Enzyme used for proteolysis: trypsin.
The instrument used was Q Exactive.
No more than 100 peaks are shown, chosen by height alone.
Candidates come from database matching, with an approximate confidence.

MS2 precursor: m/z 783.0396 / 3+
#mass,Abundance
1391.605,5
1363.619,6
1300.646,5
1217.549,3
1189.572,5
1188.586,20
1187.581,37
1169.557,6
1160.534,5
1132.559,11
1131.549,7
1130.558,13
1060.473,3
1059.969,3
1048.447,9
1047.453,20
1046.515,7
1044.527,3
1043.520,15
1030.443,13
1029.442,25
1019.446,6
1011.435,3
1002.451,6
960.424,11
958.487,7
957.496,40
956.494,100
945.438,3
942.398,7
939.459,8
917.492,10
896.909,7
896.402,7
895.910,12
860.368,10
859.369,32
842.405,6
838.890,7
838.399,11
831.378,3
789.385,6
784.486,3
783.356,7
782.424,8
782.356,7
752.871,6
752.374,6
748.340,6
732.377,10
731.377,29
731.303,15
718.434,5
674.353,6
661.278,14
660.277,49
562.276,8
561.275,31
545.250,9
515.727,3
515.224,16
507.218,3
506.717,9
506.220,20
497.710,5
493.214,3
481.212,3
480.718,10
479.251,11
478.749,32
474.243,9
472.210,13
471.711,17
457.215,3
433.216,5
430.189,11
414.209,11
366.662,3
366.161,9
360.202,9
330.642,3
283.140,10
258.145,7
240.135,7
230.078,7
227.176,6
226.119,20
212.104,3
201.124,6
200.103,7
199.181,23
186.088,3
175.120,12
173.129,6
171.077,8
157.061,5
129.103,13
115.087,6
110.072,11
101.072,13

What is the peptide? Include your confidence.
RQEMDAQTSIGSSPQGLSNGQR
Confidence in the match: confident, 99%
Runners-up: none

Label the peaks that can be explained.
175.120	y1
360.202	y3
474.243	y4
561.275	y5
674.353	y6
731.377	y7
956.494	y9
478.749	y9 2+
1043.520	y10
1130.558	y11
1187.581	y12
1300.646	y13
414.209	b3
545.250	b4
660.277	b5
330.642	b5 2+
731.303	b6
366.161	b6 2+
859.369	b7
430.189	b7 2+
960.424	b8
480.718	b8 2+
1047.453	b9
1160.534	b10
1217.549	b11
1391.605	b13
457.215	y4-NH3
842.405	y8-NH3
939.459	y9-NH3
1169.557	y12-H2O
942.398	b8-H2O
471.711	b8-H2O 2+
1029.442	b9-H2O
515.224	b9-H2O 2+
831.378	a7
1363.619	a13
173.129	int(SI-CO)
186.088	int(QG)
200.103	int(AQ)
201.124	int(SI)
226.119	int(PQ)
240.135	int(SIG-H2O)
258.145	int(SIG)
283.140	int(PQG)
101.072	immonium Q
366.662	b6 2+ isotope
472.210	b8-H2O 2+ isotope
479.251	y9 2+ isotope
515.727	b9-H2O 2+ isotope
562.276	y5 isotope
661.278	b5 isotope
732.377	y7 isotope
860.368	b7 isotope
957.496	y9 isotope
1030.443	b9-H2O isotope
1044.527	y10 isotope
1048.447	b9 isotope
1188.586	y12 isotope

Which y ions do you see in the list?
y1, y3, y4, y5, y6, y7, y9, y10, y11, y12 and y13.

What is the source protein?
Small ribosomal subunit protein mS42 (rsm26, Q7S2H6), residues 204 to 225.

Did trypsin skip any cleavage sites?
After R1; 1 in total.

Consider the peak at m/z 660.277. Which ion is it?
It is b5 at m/z 660.277: the first 5 residues (RQEMD), charge 1+.